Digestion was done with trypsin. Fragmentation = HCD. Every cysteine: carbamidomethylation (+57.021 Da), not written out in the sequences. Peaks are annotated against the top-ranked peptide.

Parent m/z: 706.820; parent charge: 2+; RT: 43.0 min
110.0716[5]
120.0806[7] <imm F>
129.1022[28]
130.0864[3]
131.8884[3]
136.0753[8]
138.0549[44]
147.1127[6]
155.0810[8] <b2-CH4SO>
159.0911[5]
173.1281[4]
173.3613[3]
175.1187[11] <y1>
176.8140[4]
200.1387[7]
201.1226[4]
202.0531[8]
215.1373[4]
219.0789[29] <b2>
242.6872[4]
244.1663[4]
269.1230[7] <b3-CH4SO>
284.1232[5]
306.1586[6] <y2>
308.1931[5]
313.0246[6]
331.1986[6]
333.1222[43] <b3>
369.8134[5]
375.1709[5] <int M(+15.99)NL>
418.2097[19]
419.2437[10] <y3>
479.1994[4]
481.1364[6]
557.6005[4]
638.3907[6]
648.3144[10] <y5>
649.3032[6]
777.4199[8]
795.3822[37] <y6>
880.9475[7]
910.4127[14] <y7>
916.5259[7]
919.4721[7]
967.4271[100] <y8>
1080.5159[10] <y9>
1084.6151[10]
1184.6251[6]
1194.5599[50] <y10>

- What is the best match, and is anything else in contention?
  AM(+15.99)NLGDFNDIMR (firm, 99%)